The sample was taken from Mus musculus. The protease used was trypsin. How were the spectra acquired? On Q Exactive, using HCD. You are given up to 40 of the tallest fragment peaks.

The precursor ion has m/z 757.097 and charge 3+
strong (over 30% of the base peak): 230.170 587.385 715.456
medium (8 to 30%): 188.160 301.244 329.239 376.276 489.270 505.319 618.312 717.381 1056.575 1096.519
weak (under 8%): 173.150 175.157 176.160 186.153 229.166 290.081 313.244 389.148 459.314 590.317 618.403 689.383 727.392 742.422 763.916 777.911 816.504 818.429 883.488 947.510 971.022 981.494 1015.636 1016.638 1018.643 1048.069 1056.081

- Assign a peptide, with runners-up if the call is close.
  (+229.16)-VC(+57.02)EVTYDK(+229.16)TPLEK(+229.16), probability 99%

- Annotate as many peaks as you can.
  230.170 cleaved tag; 290.081 int. C(+57.02)E; 301.244 a1+; 329.239 b1+; 376.276 y1+; 389.148 int. C(+57.02)EV; 459.314 int. K(+229.16)T; 489.270 b2+; 505.319 y2+; 587.385 y6++; 590.317 a3+; 618.312 b3+; 618.403 y3+; 689.383 a4+; 715.456 y4+; 717.381 b4+; 727.392 b8++; 777.911 b9++; 816.504 y5+; 818.429 b5+; 947.510 b12++; 971.022 y12++; 981.494 b6+; 1096.519 b7+

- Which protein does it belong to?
  Protein tyrosine phosphatase type IVA 3 (Ptp4a3, Q9D658), residues 48 to 60.

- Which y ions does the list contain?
  y1, y2, y3, y4, y5, y6 and y12.